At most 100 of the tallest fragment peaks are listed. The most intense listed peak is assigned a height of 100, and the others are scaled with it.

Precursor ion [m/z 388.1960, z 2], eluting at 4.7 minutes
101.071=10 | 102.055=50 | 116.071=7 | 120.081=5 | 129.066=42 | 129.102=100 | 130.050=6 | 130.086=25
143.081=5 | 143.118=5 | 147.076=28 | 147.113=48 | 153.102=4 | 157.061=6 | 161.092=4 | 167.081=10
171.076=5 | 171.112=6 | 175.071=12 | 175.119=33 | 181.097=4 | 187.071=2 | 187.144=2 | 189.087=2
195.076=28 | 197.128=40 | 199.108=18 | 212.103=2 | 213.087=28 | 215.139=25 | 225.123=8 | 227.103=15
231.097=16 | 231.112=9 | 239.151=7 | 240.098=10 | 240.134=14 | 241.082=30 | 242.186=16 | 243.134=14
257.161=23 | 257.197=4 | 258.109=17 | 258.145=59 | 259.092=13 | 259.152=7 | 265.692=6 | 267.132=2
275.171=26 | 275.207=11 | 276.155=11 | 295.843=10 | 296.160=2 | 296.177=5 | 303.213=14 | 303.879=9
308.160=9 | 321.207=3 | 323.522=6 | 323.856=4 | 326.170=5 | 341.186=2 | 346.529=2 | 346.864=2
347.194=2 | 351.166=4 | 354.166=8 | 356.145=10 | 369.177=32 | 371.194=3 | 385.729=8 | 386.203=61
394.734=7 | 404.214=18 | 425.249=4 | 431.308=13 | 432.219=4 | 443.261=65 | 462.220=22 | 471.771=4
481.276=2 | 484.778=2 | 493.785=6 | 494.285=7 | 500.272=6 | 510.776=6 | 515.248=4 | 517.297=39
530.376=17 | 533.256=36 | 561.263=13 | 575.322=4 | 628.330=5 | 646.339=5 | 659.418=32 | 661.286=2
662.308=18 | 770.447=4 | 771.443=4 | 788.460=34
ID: EIAGEEK (prob. 98%)
Precursor mass error: +1.9 ppm
Matched intensity: 30%
Bonds covered: 6 of 6
Protein: Collagen alpha-6(VI) chain (COL6A6, A6NMZ7)
Protein positions: 582-588
Taxon: Homo sapiens
Neutral mass: 774.377 Da
Residues whose order the peaks leave open: none
Identified fragments:
mz,ion
129.102,y1-H2O
258.145,y2-H2O
102.055,a1
147.113,y1
533.256,y5
130.086,y1-NH3
215.139,a2
462.220,y4
258.109,int(AGE)
243.134,b2
276.155,y2
240.098,int(AGE-H2O)
225.123,b2-H2O
646.339,y6
628.330,y6-H2O
515.248,y5-H2O
371.194,b4
296.160,b3-H2O
267.132,y5++
Likely co-fragmented peptide: SSTPEEVKKR (3+), giving b2 175.071, y1 175.119, y2 303.213, y3 431.308, y4 530.376, y5 659.418, y6 788.460

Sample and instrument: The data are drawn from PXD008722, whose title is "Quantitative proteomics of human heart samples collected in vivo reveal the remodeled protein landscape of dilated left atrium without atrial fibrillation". Organism of origin: Homo sapiens. Sample conditions: material: right atrium biopsy; clinical group: mitral valve regurgitation; fraction: 5. The enzyme used for digestion was trypsin. Spectra were acquired by HCD fragmentation; the instrument was Q Exactive.